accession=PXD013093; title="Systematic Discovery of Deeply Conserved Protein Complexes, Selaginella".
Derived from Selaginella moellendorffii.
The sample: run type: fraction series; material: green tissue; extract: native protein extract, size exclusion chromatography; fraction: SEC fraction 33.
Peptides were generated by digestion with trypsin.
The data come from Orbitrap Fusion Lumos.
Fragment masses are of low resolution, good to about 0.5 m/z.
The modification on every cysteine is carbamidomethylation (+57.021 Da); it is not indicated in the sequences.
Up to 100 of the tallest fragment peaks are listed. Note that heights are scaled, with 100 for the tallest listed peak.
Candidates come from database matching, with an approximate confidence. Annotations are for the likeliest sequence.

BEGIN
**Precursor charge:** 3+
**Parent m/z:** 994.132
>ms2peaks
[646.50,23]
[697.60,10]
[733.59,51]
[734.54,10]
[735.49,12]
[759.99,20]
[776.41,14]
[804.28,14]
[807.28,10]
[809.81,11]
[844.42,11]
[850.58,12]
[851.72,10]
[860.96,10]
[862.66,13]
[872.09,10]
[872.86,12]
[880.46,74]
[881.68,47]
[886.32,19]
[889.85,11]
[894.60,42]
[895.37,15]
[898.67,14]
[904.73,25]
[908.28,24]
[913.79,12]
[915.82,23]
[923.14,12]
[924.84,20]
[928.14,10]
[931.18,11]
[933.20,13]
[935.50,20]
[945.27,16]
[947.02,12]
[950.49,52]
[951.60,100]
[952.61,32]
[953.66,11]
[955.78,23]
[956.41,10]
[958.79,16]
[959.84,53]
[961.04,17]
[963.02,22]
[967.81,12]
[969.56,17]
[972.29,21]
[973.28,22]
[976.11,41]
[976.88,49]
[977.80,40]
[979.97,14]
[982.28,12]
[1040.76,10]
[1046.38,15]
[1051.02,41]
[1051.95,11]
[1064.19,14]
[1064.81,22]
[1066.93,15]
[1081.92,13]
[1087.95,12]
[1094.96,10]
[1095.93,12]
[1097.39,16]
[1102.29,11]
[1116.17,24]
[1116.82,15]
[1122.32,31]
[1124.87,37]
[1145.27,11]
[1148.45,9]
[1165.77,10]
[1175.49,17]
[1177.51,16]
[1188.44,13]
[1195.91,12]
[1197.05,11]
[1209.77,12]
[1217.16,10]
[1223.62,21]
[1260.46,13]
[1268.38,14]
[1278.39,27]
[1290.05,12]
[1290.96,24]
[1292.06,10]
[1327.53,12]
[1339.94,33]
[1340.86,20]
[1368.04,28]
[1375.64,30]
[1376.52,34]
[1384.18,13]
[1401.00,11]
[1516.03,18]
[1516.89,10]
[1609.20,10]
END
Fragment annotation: y6 at 646.50; y7 at 733.59; y8 at 880.46; y9 at 951.60; y10 at 1064.81; y17++ at 898.67; y18++ at 955.78; b16++ at 894.60; b19++ at 1051.02; b20++ at 1124.87; b24++ at 1339.94; y7 M+1 at 734.54; y9 M+1 at 952.61
Ranking: {"LTVIYDDNHNTIDGDTELAFSEDVAGR": "90%"}
Modified residues: none
Share of listed intensity explained: 25%
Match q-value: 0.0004
Observed mass: 2979.374 Da
Residues whose order the peaks leave open: L1-H9, T11-T16, E22-V24, A25-R27